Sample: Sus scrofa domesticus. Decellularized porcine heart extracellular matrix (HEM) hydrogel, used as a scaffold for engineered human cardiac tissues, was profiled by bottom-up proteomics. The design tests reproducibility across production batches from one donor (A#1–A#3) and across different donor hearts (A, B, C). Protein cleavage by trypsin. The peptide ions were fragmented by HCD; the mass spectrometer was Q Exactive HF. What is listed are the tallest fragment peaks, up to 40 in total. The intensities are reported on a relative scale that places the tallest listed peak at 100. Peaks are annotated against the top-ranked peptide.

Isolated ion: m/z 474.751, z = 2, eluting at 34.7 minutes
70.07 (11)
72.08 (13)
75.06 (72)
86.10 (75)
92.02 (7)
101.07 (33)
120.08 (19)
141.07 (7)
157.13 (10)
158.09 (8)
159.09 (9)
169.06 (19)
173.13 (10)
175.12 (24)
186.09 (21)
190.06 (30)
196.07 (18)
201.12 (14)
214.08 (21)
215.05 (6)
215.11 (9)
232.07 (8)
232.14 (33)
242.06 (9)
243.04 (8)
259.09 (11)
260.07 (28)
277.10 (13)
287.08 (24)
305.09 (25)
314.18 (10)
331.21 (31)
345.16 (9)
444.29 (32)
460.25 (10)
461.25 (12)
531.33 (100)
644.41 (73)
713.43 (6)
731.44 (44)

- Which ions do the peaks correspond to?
  72.08 is imm(V), 86.10 is imm(L/I), 158.09 is y1-NH3, 173.13 is SL-CO internal, 175.12 is y1, 190.06 is a1, 201.12 is SL internal, 215.11 is y2-NH3, 232.14 is y2, 277.10 is a2, 287.08 is b2-H2O, 305.09 is b2, 314.18 is y3-NH3, 331.21 is y3, 444.29 is y4, 531.33 is y5, 644.41 is y6, 713.43 is y7-H2O, 731.44 is y7

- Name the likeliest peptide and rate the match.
  #1 (cam)-C(cam)SLSLVGR (probable, 90%)